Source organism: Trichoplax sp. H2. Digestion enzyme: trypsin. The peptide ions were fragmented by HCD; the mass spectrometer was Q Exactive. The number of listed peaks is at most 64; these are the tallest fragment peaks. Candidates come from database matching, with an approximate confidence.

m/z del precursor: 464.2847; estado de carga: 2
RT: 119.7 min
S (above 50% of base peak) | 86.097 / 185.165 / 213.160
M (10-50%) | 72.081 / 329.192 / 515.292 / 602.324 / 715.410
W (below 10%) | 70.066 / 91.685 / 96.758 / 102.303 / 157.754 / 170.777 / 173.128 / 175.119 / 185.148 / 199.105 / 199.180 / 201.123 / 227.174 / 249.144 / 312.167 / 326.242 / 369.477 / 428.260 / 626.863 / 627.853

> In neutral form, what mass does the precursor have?
926.555 Da, found by subtracting 1.00728 from the m/z and multiplying the difference by 2.

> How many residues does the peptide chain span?
9 residues in total.

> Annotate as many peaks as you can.
175.12	y1 +R
329.19	y3 +PG
428.26	y4 +V
515.29	y5 +S
602.32	y6 +S
715.41	y7 +L
213.16	b2 +VL
326.24	b3 +L
312.17	y3-NH3
249.14	y5-H2O++
185.17	a2
173.13	internal LS-CO
199.18	internal LL-CO
201.12	internal LS
227.17	internal LL
70.07	immonium P
72.08	immonium V
86.10	immonium L/I

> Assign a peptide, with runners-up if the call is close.
VLLSSVPGR
Assignment confidence: 0.99
Other possibilities: none